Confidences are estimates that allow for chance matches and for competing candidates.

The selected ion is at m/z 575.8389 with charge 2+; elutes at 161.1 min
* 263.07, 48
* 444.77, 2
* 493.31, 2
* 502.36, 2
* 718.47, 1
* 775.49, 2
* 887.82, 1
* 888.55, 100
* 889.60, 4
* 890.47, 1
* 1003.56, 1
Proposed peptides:
1. [TMT6plex]-FEVLGIPF (85%)
Explained intensity: 95%; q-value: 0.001; Order not fixed by the main ion series: F1-L4, P7-F8
What each peak is: 263.07 = y2, 718.47 = b4, 775.49 = b5, 888.55 = b6, 889.60 = b6 13C

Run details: Species of origin: Homo sapiens. Conditions of this sample: fraction: 2. Digestion protease: trypsin. Spectra were acquired by CID fragmentation; the instrument was Orbitrap Fusion Lumos. Fragment tolerance: 0.5 m/z.